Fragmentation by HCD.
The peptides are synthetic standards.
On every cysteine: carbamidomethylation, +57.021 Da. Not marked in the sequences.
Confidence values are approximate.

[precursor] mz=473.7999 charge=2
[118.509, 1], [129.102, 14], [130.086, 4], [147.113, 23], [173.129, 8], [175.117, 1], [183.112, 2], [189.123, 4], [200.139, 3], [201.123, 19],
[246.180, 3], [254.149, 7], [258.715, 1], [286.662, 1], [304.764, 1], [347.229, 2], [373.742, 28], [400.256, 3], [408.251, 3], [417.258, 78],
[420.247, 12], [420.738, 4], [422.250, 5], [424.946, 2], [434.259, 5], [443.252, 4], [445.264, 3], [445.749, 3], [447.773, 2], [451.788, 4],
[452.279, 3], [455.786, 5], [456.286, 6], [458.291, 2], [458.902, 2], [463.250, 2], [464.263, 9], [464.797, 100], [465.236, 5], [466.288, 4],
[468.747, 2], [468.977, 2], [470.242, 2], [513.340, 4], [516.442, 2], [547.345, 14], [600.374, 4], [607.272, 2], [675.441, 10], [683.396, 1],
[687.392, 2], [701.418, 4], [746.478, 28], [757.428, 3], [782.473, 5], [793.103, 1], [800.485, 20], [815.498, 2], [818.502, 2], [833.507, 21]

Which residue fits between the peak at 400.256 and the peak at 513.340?
With a residue mass of 113.084, leucine or isoleucine (L/I) matches the gap of 113.084.

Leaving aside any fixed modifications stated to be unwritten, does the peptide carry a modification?
No, none.

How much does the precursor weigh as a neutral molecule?
Neutral mass = 2 × (m/z − 1.00728) = 945.585 Da.

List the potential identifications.
ISAKLSTVK - confident

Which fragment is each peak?
464.797 precursor-H2O++; 417.258 y8++; 746.478 y7; 373.742 y7++; 147.113 y1; 833.507 y8; 800.485 b8; 201.123 b2; 547.345 y5; 129.102 y1-H2O; 675.441 y6; 173.129 a2; 254.149 b3-H2O; 434.259 y4; 782.473 b8-H2O; 513.340 b5; 701.418 b7; 130.086 y1-NH3; 600.374 b6; 400.256 b4; 200.139 AK internal; 408.251 y8-H2O++; 246.180 y2; 183.112 b2-H2O; 347.229 y3; 815.498 y8-H2O

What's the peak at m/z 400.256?
m/z 400.256: b4, the first 4 residues (ISAK), charge 1+.